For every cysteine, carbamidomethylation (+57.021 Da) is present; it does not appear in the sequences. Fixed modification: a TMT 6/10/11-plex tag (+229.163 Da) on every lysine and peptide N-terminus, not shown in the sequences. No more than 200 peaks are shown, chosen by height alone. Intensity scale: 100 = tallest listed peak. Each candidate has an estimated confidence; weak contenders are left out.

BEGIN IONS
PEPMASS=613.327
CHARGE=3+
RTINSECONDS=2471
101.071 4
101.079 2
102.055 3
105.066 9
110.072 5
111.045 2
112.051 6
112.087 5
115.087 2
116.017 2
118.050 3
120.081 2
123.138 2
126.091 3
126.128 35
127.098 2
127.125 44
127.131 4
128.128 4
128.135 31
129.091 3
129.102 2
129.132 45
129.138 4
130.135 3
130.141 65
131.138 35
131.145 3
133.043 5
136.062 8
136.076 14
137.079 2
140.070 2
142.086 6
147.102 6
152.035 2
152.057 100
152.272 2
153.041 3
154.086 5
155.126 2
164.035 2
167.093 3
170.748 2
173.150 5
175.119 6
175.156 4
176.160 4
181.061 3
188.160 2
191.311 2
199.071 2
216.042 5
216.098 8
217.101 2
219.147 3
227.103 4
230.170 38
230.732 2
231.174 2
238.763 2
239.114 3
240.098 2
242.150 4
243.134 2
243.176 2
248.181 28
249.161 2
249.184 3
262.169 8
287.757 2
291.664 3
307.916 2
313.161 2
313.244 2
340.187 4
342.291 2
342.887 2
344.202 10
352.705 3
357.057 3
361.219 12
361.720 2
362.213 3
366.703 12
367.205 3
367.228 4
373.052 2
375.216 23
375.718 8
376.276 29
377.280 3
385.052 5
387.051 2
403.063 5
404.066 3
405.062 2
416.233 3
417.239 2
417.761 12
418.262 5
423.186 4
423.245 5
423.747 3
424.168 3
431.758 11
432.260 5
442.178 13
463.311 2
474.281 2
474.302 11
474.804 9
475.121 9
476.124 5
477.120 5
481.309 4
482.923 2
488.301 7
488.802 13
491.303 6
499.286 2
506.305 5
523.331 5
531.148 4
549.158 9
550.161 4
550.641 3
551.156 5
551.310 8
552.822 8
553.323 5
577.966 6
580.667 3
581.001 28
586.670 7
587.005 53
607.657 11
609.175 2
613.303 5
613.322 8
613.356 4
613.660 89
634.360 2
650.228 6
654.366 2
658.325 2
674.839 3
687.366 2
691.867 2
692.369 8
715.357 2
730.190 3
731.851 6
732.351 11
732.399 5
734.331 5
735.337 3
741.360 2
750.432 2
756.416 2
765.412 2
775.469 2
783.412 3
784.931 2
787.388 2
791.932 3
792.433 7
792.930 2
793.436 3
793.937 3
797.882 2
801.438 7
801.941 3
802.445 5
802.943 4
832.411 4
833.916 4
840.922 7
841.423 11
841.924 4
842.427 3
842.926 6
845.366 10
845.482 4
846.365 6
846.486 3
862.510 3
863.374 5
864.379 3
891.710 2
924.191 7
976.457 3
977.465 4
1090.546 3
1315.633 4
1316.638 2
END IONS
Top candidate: HRPELIEY[Phospho]DK
Estimated confidence: 0.99
Share of listed intensity explained: 41%
Cleavages seen: 8 of 9
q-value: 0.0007
Precursor neutral mass: 1836.959 Da
Stretches of unproven order: P3-E4
Fragment matches: 130.141 reporter ion, 129.132 reporter ion, 127.125 reporter ion, 230.170 cleaved tag, 131.138 reporter ion, 126.128 reporter ion, 128.135 reporter ion, 376.276 y1, 375.216 b4(2+), 136.076 immonium Y, 366.703 b4-NH3(2+), 431.758 b5(2+), 732.351 b9(2+) 13C, 845.366 y4-H2O, 552.822 b7(2+), 375.718 b4(2+) 13C, 262.169 b2(2+), 613.322 p(3+), 488.301 b6(2+), 731.851 b9(2+), 491.303 y2, 846.365 y4-H2O 13C, 423.245 b5-NH3(2+), 863.374 y4, 734.331 y3, 216.042 immonium Y(ph), 110.072 immonium H, 732.399 b4-NH3, 112.087 immonium R-NH3, 553.323 b7(2+) 13C, 523.331 b2, 432.260 b5(2+) 13C, 506.305 b2-NH3, 128.128 reporter ion, 367.228 b1, 340.187 internal PEL, 127.131 reporter ion, 845.482 b5-NH3, 1315.633 y8, 423.186 y4-H2O(2+), 129.138 reporter ion, 131.145 reporter ion, 377.280 y1 13C, 862.510 b5, 130.135 reporter ion, 423.747 b5-NH3(2+) 13C, 580.667 p-H3PO4(3+), 864.379 y4 13C, 976.457 y5, 367.205 b4-NH3(2+) 13C, 102.055 immonium E, 846.486 b5-NH3 13C, 735.337 y3 13C, 1316.638 y8 13C, 137.079 immonium Y 13C, 658.325 y8(2+), 231.174 cleaved tag 13C, 474.281 y2-NH3

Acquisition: organism=Homo sapiens. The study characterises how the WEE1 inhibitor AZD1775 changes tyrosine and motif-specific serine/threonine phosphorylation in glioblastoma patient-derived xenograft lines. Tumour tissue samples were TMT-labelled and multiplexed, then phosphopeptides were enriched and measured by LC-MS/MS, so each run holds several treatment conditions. The sample: strain: patient-derived xenograft line GBM22; material: glioblastoma xenograft tumour tissue; health: glioblastoma; method: TMT6plex labelling. Proteolytic enzyme: trypsin. Fragmentation method: HCD.